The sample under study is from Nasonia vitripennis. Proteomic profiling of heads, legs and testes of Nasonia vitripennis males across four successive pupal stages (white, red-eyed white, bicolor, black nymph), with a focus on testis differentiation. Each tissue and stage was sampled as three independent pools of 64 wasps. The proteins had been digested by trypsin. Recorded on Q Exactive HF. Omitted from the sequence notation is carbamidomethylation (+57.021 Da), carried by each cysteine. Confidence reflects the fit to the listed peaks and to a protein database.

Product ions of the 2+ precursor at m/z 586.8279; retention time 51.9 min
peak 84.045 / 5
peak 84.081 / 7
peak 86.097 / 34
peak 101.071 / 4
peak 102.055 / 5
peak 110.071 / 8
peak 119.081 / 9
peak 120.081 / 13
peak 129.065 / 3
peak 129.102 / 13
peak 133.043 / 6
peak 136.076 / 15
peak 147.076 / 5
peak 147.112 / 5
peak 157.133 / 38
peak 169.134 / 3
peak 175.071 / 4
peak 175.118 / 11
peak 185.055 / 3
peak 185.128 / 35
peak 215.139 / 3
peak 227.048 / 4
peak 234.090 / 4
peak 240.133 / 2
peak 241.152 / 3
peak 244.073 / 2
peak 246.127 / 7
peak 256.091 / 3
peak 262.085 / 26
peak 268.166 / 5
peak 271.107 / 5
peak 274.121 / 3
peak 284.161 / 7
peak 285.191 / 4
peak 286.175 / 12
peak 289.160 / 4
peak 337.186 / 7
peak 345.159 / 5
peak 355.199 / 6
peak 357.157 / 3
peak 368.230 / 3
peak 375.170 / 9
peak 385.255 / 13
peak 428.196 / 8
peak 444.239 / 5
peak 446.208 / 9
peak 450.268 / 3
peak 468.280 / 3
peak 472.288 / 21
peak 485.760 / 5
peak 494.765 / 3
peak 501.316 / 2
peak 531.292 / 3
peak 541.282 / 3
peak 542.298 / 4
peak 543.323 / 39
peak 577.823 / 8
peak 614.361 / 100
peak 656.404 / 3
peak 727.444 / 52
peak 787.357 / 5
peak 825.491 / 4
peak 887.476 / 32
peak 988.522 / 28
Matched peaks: y1 175.118; y3 385.255; y4 472.288; y5 543.323; y6 614.361; y7 727.444; y8 887.476; y8++ 444.239; y9 988.522; y9++ 494.765; b2 185.128; b3 286.175; b4 446.208; y3-NH3 368.230; y9-H2O++ 485.760; y10-H2O++ 542.298; b3-H2O 268.166; b4-H2O 428.196; b5-H2O 541.282; a2 157.133; p-H2O++ 577.823; internal-LT 215.139; internal-TC-CO 234.090; internal-TC-H2O 244.073; internal-CI-CO 246.127; internal-TC 262.085; internal-CI 274.121; internal-CIA 345.159; internal-LTC-H2O 357.157; internal-LTC 375.170; imm L/I 86.097; imm C(cam) 133.043
Peptide call: ALTCIAASPLR
Conf.: 0.99
Modified residues: only the fixed ones
Molecular formula: C50H89N15O15S
Theoretical neutral mass: 1171.6383 Da
Cleavages seen: 8 of 10
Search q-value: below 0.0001
Protein match: TATA-binding protein interacting (TIP20) domain-containing protein (A0A7M7G789)
Species: Nasonia vitripennis
Observed mass: 1171.641 Da
Residues the ladder does not order: A1-L2, P9-L10